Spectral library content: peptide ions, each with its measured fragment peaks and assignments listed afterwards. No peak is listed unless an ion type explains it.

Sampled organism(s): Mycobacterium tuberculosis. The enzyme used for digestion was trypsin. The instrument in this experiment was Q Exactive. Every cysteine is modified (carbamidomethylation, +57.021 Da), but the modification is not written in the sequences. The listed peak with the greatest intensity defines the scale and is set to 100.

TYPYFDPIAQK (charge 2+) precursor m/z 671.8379
Ion at 147.11, int. 18.2 y1
Ion at 237.12, int. 100.0 a2
Ion at 346.21, int. 18.8 y3
Ion at 523.22, int. 24.2 PYFD internal
Ion at 556.35, int. 58.3 y5
Ion at 818.44, int. 20.3 y7
Ion at 981.51, int. 16.1 y8
Ion at 1078.54, int. 16.0 y9
Posterior probability: 99%

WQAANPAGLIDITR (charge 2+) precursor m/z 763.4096
Ion at 159.09, int. 73.4 imm W
Ion at 169.10, int. 9.1 PA internal
Ion at 175.12, int. 30.9 y1
Ion at 298.12, int. 31.8 b2-NH3
Ion at 315.14, int. 44.9 b2
Ion at 386.18, int. 21.5 b3
Ion at 389.25, int. 24.0 y3
Ion at 457.22, int. 9.2 b4
Ion at 504.27, int. 10.7 y4
Ion at 554.24, int. 9.9 b5-NH3
Ion at 617.35, int. 9.2 y5
Ion at 787.47, int. 15.8 y7
Ion at 955.56, int. 100.0 y9
Ion at 1069.59, int. 29.2 y10
Ion at 1140.61, int. 22.4 y11
Ion at 1211.68, int. 65.4 y12
Posterior probability: 99%

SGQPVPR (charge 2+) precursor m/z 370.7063
Ion at 145.06, int. 30.0 b2
Ion at 158.09, int. 23.6 y1-NH3
Ion at 175.12, int. 42.4 y1
Ion at 255.15, int. 20.4 y2-NH3
Ion at 272.17, int. 27.1 y2
Ion at 468.29, int. 100.0 y4
Posterior probability: 99%

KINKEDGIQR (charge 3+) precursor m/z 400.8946
Ion at 112.09, int. 21.1 imm R-NH3
Ion at 175.12, int. 100.0 y1
Ion at 303.18, int. 43.4 y2
Ion at 339.20, int. 21.5 b3-NH3
Ion at 473.28, int. 78.8 y4
Ion at 588.32, int. 50.7 y5
Ion at 717.35, int. 41.7 y6
Posterior probability: 99%

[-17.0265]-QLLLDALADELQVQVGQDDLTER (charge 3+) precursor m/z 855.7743
Ion at 175.12, int. 41.1 y1
Ion at 187.07, int. 18.8 DA internal
Ion at 199.18, int. 12.6 LL-CO internal
Ion at 227.18, int. 16.6 LL internal
Ion at 228.14, int. 20.4 QV internal
Ion at 229.12, int. 17.6 LD internal
Ion at 243.13, int. 14.5 EL internal
Ion at 245.08, int. 27.4 DE internal
Ion at 300.15, int. 32.3 LDA internal
Ion at 310.21, int. 17.7 a3
Ion at 338.21, int. 65.3 b3
Ion at 342.20, int. 35.7 LLD internal
Ion at 405.21, int. 19.6 y3
Ion at 451.29, int. 35.7 b4
Ion at 518.29, int. 32.4 y4
Ion at 566.31, int. 65.2 b5
Ion at 633.32, int. 18.1 y5
Ion at 637.36, int. 46.6 b6
Ion at 933.43, int. 100.0 y8
Ion at 1032.50, int. 44.5 y9
Ion at 1143.51, int. 18.0 y10-NH3
Ion at 1160.55, int. 49.9 y10
Posterior probability: 99%